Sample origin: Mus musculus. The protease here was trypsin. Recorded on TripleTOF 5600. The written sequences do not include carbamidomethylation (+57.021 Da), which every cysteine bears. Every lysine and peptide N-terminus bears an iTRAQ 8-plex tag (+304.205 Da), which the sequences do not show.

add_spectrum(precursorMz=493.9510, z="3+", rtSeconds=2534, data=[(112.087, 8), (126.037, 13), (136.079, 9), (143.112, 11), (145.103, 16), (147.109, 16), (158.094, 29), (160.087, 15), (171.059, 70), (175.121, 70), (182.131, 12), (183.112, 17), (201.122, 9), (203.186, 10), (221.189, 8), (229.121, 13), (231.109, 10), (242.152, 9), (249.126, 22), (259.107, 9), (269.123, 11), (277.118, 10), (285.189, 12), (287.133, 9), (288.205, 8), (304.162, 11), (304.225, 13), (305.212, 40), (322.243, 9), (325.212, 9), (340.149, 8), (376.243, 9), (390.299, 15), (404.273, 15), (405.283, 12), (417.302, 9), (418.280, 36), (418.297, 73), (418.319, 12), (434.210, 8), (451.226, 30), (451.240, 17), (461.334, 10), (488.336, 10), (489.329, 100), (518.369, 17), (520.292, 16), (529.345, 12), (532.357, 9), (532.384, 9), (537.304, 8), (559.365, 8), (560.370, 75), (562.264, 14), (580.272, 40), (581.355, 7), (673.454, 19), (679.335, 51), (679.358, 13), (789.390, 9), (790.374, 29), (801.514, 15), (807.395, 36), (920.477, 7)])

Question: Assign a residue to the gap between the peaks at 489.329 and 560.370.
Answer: Gap 71.041: alanine (A), residue mass 71.037.

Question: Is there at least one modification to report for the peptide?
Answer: Nope.

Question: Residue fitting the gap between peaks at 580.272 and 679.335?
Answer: The gap equals 99.063 and corresponds to valine (V), which has a residue mass of 99.068.

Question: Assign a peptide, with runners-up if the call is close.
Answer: IAALQVEFER [0.99]

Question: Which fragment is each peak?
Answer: 489.329 b2 | 560.370 b3 | 418.297 b1 | 175.121 y1 | 679.335 y5 | 580.272 y4 | 305.212 whole tag | 807.395 y6 | 451.226 y3 | 790.374 y6-NH3 | 158.094 y1-NH3 | 673.454 b4 | 801.514 b5 | 390.299 a1 | 562.264 y4-H2O | 304.162 y2 | 277.118 EF internal | 461.334 a2 | 242.152 LQ internal | 789.390 y6-H2O | 259.107 EF-H2O internal | 532.384 a3 | 287.133 y2-NH3 | 112.087 imm R-NH3 | 434.210 y3-NH3 | 920.477 y7

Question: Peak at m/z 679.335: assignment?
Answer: The peak at m/z 679.335 is assigned to y5, which represents the last 5 residues (VEFER), charge 1+.

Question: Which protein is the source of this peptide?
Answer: Peroxisomal targeting signal 1 receptor (Pex5, O09012), residues 269 to 278.